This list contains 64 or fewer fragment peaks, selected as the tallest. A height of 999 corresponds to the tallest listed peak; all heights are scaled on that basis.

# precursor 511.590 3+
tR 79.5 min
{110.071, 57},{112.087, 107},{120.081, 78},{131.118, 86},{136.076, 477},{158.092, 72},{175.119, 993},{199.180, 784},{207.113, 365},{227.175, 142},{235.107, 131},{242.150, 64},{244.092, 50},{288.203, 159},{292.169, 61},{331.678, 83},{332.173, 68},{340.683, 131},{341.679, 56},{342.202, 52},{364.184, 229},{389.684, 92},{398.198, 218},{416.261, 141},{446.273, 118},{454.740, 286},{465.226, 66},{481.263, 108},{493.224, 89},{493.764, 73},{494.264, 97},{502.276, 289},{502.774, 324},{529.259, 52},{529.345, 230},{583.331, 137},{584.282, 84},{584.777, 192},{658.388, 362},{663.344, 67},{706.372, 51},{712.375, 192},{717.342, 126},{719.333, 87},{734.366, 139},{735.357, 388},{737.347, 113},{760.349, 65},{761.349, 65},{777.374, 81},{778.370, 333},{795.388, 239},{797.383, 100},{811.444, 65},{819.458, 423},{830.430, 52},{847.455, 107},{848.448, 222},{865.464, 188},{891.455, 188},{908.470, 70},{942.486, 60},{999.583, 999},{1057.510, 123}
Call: AYLQDMVEHGITR
Estimated probability: 99%
Lower-ranked matches: -
PTMs: none; Chemical formula: C66H105N19O21S; Theoretical neutral mass: 1531.7453 Da; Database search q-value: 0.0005; Protein: Retinal-specific phospholipid-transporting ATPase ABCA4 (ABCA4, F1MWM0); Protein positions: 609-621; Taxon: Bos taurus; Neutral mass: 1531.748 Da; Specificity: one end was not made by the enzyme; Order not shown by the fragments: A1-Y2, L3-Q4, G10-T12
Peak annotations:
{110.071, 57} [H immonium],{112.087, 107} [R-NH3 immonium],{120.081, 78} [unknown],{131.118, 86} [unknown],{136.076, 477} [Y immonium],{158.092, 72} [y1-NH3],{175.119, 993} [y1],{199.180, 784} [unknown],{207.113, 365} [a2],{227.175, 142} [unknown],{235.107, 131} [b2],{242.150, 64} [unknown],{244.092, 50} [unknown],{288.203, 159} [unknown],{292.169, 61} [y5++],{331.678, 83} [unknown],{332.173, 68} [unknown],{340.683, 131} [unknown],{341.679, 56} [unknown],{342.202, 52} [unknown],{364.184, 229} [unknown],{389.684, 92} [unknown],{398.198, 218} [unknown],{416.261, 141} [unknown],{446.273, 118} [y4],{454.740, 286} [unknown],{465.226, 66} [unknown],{481.263, 108} [unknown],{493.224, 89} [unknown],{493.764, 73} [unknown],{494.264, 97} [unknown],{502.276, 289} [unknown],{502.774, 324} [unknown],{529.259, 52} [y9++],{529.345, 230} [unknown],{583.331, 137} [y5],{584.282, 84} [y10-H2O++],{584.777, 192} [y10-NH3++],{658.388, 362} [unknown],{663.344, 67} [unknown],{706.372, 51} [unknown],{712.375, 192} [y6],{717.342, 126} [unknown],{719.333, 87} [unknown],{734.366, 139} [unknown],{735.357, 388} [unknown],{737.347, 113} [unknown],{760.349, 65} [unknown],{761.349, 65} [unknown],{777.374, 81} [unknown],{778.370, 333} [unknown],{795.388, 239} [unknown],{797.383, 100} [unknown],{811.444, 65} [y7],{819.458, 423} [unknown],{830.430, 52} [unknown],{847.455, 107} [unknown],{848.448, 222} [unknown],{865.464, 188} [unknown],{891.455, 188} [unknown],{908.470, 70} [unknown],{942.486, 60} [y8],{999.583, 999} [unknown],{1057.510, 123} [y9]

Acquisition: The sample material stems from Bos taurus. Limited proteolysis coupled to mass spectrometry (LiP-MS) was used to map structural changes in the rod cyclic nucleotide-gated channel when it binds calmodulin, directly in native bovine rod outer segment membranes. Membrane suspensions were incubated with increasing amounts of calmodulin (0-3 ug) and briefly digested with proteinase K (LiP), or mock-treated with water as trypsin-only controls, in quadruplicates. Sample conditions: material: rod outer segment membranes. Proteins were cut into peptides with trypsin. Fragmentation by HCD; spectra measured on Orbitrap Exploris 480.